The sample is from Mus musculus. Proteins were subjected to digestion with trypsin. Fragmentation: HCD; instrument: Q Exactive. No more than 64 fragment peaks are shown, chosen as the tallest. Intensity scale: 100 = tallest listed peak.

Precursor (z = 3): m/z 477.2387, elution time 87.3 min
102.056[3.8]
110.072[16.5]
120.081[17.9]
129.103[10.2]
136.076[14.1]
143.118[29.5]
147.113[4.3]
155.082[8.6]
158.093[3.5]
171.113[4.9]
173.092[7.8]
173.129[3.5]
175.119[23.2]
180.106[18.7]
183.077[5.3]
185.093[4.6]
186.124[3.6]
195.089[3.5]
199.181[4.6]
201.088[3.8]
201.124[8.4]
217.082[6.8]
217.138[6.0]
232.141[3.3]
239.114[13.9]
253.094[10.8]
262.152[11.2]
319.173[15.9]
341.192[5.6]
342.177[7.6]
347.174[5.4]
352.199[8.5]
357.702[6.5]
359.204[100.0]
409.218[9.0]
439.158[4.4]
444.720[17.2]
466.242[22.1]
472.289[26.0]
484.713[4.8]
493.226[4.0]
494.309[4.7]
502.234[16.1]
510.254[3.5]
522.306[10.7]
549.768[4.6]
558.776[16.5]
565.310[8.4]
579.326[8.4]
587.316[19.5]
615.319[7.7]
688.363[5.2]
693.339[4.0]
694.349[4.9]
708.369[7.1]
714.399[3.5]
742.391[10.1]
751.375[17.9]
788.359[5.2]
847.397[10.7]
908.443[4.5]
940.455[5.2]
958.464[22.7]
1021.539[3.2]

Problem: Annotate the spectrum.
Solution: y1 (175.119), y2 (232.141), y3 (319.173), y4 (466.242), y5 (565.310), y6 (694.349), y7 (751.375), y8++ (444.720), y9++ (502.234), y10++ (558.776), y11++ (615.319), b2 (201.088), y1-NH3 (158.093), y9-H2O++ (493.226), y10-H2O++ (549.768), b2-H2O (183.077), b8-H2O (847.397), a1 (102.056), a2 (173.092), DHGE internal (439.158), imm(H) (110.072), imm(F) (120.081)

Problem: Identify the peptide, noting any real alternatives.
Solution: EALIDHGEVFSGR
Estimated probability: 0.90
Likely co-fragmented peptide: GITHIGYTDLPSR/3 at m/z 477.25, with b2 (171.113), y2 (262.152), y3 (359.204), b4 (409.218), y4 (472.289), b5 (522.306), b6 (579.326), y5 (587.316), y6 (688.363), b7 (742.391), y8 (908.443), b9 (958.464), y9 (1021.539)